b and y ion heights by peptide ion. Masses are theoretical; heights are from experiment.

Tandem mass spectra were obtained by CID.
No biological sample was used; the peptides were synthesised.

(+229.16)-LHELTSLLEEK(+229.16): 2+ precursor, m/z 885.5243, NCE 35
343.254 64 b1
376.276 68 y1
430.768 6 y5(2+)
455.763 4 b6(2+)
474.284 3 y6(2+)
480.313 53 b2
505.318 80 y2
568.847 3 b8(2+)
581.350 12 y8(2+)
609.356 100 b3
633.369 4 b9(2+)
634.361 79 y3
645.871 3 y9(2+)
697.890 7 b10(2+)
714.401 40 y10(2+)
722.440 59 b4
747.445 90 y4
823.488 47 b5
860.529 69 y5
910.520 15 b6
947.561 58 y6
1023.604 20 b7
1048.609 67 y7
1136.688 24 b8
1161.693 52 y8
1265.730 22 b9
1290.735 24 y9
1394.773 13 b10
1427.794 22 y10

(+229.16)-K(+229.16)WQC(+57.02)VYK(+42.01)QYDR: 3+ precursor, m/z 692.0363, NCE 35
294.218 5 b1(2+)
376.190 7 y5(2+)
387.257 7 b2(2+)
451.287 20 b3(2+)
453.209 4 y3
457.722 1 y6(2+)
531.302 20 b4(2+)
581.268 19 y4
587.428 9 b1
651.301 1 y9(2+)
662.368 22 b6(2+)
744.340 2 y10(2+)
747.421 35 b7(2+)
751.373 11 y5
773.507 2 b2
811.450 37 b8(2+)
892.982 4 b9(2+)
901.566 5 b3
914.437 24 y6
950.495 100 b10(2+)
1013.505 9 y7
1061.597 2 b4
1160.665 4 b5
1173.536 10 y8
1301.594 3 y9
1323.728 4 b6
1487.674 4 y10
1493.834 1 b7

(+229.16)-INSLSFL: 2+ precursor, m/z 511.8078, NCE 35
279.170 55 y2
366.202 30 y3
457.297 10 b2
479.286 10 y4
544.329 5 b3
657.413 45 b4
744.445 100 b5
891.514 45 b6

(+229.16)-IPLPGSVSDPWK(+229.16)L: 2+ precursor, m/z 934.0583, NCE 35
343.254 16 b1
440.307 3 b2
489.360 5 y2
553.391 15 b3
657.866 28 y10(2+)
675.439 2 y3
714.408 1 y11(2+)
762.935 6 y12(2+)
772.492 100 y4
794.497 2 b6
868.511 9 b12(2+)
887.519 4 y5
893.566 3 b7
974.551 9 y6
980.598 2 b8
1073.619 3 y7
1095.625 72 b9
1160.651 2 y8
1217.673 2 y9
1314.725 29 y10
1378.757 1 b11
1427.810 1 y11
1524.862 53 y12